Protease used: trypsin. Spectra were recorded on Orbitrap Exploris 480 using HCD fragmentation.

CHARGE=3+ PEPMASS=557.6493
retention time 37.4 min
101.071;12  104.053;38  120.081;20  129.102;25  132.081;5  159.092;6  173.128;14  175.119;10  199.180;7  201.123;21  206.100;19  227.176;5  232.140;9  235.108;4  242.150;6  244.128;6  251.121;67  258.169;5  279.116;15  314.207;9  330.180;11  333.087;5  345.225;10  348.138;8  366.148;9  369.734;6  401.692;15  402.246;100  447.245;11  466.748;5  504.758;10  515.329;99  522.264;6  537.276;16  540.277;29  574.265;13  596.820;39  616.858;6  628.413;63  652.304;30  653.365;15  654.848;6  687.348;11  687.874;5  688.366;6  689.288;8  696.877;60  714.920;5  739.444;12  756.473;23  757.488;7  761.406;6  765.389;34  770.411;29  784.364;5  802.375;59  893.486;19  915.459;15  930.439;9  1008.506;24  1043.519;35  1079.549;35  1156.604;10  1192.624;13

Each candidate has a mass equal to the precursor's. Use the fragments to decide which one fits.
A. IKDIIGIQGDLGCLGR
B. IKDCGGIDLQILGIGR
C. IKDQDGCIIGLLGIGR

The answer is IKDCGGIDLQILGIGR, option B. b and y ion matches: 3 for A, 16 for B and 10 for C.

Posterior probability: 99%
Fragment matches: y4 = 402.246, y5 = 515.329, y6 = 628.413, b8 = 802.375, b10 = 1043.519, y7 = 756.473, b8^2 = 401.692, b9 = 915.459, b6 = 574.265, Q immonium = 101.071, y7-NH3 = 739.444, b7 = 687.348, y1 = 175.119, y3 = 345.225, b11 = 1156.604, y2 = 232.140, internal IL-CO = 199.180, internal KD = 244.128, internal LQ = 242.150, b13-H2O^2 = 654.848, b10^2 = 522.264, internal IL = 227.176, b8-H2O = 784.364, internal DCGG = 333.087, y5^2 = 258.169
Further peaks fit a co-eluting peptide: MFSLLADKLDNTFR, 3+, precursor 557.63. Ions: b2 = 279.116, b3 = 366.148, y4 = 537.276, y5 = 652.304, y6 = 765.389, y7 = 893.486, y8 = 1008.506, y9 = 1079.549, y10 = 1192.624